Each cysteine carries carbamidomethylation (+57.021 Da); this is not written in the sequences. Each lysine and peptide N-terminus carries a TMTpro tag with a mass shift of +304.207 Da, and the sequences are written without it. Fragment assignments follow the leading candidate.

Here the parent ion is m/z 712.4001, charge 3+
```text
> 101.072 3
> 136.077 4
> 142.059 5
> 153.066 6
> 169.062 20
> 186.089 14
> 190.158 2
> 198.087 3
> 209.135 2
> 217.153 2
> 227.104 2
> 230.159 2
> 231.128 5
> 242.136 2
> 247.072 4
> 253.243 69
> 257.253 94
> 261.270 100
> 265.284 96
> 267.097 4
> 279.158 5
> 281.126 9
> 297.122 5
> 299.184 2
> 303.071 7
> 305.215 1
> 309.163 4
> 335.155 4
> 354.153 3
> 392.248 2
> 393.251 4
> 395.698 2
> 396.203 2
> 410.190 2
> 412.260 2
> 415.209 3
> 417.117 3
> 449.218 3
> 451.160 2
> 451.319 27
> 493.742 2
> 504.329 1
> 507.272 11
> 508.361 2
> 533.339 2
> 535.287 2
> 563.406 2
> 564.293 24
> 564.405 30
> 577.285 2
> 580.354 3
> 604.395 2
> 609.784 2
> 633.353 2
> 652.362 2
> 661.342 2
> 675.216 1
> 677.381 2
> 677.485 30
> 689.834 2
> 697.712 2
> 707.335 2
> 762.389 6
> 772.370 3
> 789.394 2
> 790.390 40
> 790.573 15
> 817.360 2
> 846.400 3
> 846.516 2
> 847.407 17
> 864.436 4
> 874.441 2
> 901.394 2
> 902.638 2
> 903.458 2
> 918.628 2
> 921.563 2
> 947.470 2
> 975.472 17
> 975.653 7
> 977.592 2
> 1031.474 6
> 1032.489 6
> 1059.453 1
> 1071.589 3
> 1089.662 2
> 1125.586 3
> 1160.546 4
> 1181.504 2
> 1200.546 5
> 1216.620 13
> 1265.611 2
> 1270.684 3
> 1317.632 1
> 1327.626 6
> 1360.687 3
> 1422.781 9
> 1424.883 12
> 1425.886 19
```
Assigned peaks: y1 +K = 451.319, y2 +I = 564.405, y3 +L = 677.485, y4 +L = 790.573, y5 +Q = 918.628, y6 +G = 975.653, b1 +S = 392.248, b2 +D = 507.272, b3 +G = 564.293, b4 +P = 661.342, b5 +E = 790.390, b6 +G = 847.407, b7 +Q = 975.472, b8 +G = 1032.489, b9 +Q = 1160.546, b5-H2O = 772.370, b10-NH3 = 1200.546, b11-H2O = 1327.626, a4 = 633.353, a5 = 762.389, a7 = 947.470, immonium Q = 101.072, whole tag = 305.215
Best match: SDGPEGQGQGQLLIK
Confidence: 0.99
Share of listed intensity explained: 29%
Bonds covered: 14 of 14
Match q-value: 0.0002
Order not fixed by the main ion series: none

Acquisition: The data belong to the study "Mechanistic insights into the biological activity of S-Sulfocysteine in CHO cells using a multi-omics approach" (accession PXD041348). Sampled organism(s): Cricetulus griseus. Sample conditions: run type: fraction series; strain: CHO-K1 GS; material: cells; extract: tryptic peptides, high pH reversed-phase fraction; fraction: fraction 2. The proteins underwent trypsin digestion. Mass spectrometer used: timsTOF Pro.